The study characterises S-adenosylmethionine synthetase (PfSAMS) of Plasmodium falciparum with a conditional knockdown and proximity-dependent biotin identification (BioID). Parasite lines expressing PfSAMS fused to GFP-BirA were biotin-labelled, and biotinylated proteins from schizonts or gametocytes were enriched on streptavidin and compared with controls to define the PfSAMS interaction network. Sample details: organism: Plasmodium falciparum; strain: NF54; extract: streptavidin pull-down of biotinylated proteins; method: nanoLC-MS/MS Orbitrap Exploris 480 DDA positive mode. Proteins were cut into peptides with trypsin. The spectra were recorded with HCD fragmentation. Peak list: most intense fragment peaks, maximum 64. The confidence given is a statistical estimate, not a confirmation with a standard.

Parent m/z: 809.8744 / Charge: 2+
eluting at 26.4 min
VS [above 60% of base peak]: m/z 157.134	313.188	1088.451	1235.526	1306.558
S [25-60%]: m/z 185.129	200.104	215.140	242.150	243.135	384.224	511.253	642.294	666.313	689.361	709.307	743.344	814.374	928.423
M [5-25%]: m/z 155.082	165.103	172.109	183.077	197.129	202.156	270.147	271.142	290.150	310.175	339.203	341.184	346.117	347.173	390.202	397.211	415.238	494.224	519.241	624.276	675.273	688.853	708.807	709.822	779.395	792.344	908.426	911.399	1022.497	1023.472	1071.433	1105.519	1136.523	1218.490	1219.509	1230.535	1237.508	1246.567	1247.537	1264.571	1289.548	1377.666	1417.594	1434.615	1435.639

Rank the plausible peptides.
1. ALQAFC[Carbamidomethyl]NATMNSYK: 99%

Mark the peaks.
- a2, 157.134
- int. QA-28, 172.109
- b2, 185.129
- int. QA, 200.104
- int. LQ, 242.150
- y2, 310.175
- b3, 313.188
- int. C[Carbamidomethyl]NA, 346.117
- int. QAF, 347.173
- b4, 384.224
- y3, 397.211
- y4-17, 494.224
- y4, 511.253
- y5-18, 624.276
- y5, 642.294
- y12-18^2+, 708.807
- y12-17^2+, 709.307
- y6, 743.344
- y7, 814.374
- y8-17, 911.399
- y8, 928.423
- y9-17, 1071.433
- y9, 1088.451
- y10-17, 1218.490
- y10, 1235.526
- y11, 1306.558
- y12-17, 1417.594
- y12, 1434.615

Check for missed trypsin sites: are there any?
Zero missed sites.

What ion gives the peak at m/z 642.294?
Peak at m/z 642.294, assigned y5: the last 5 residues (MNSYK), charge 1+.